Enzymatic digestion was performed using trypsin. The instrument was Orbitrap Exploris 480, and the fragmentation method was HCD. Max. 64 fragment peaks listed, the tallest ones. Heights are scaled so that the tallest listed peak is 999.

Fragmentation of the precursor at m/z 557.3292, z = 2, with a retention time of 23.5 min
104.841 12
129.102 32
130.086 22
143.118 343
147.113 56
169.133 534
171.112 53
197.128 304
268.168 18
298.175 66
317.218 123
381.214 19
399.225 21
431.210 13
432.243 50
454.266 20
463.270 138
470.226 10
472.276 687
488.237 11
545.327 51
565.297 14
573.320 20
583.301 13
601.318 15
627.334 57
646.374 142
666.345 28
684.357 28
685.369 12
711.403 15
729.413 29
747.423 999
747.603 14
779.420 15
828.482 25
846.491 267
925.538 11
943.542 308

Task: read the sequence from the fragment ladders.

For the precursor at m/z 557.3292 in charge state 2+, the neutral mass is 1112.644 Da.

Series: y; read from: C-terminus; start: water plus a proton (19.018):
y1 147.113: +128.095 = K
y3 317.218: +170.105 = tentatively A + V, or G + L/I, order unknown
y4 432.243: +115.025 = D
y5 545.327: +113.084 = L/I
y6 646.374: +101.047 = T
y7 747.423: +101.049 = T
y8 846.491: +99.068 = V
y9 943.542: +97.051 = P
Remainder from the last y ion to MH+: 170.11 = tentatively A + V, or G + L/I, order unknown

In the b series, reading runs from the N-terminus and begins at a proton (1.007):
b2 171.112: +170.105 = tentatively A + V, or G + L/I, order unknown
b3 268.168: +97.056 = P

The steps fix (170.105 Da)PVTTLD(170.105 Da)K, where a mass stands for residues that they leave open. I and L are not distinguished.

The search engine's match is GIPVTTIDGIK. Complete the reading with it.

170.105: GI, 170.106 by calculation
170.105: GI, 170.106 by calculation
The whole peptide comes to 1112.644 Da, against 1112.644 measured.

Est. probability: 0.99
Assignments:
y_1-H2O	129.102
y_1-NH3	130.086
a_2	143.118
y_1	147.113
internal PV-CO	169.133
b_2	171.112
internal PV	197.128
b_3	268.168
internal PVT	298.175
y_3	317.218
internal PVTT	399.225
internal TTID	431.210
y_4	432.243
y_9-H2O²⁺	463.270
y_9²⁺	472.276
y_5	545.327
internal PVTTID	627.334
y_6	646.374
y_7-H2O	729.413
y_7	747.423
y_8-H2O	828.482
y_8	846.491
y_9-H2O	925.538
y_9	943.542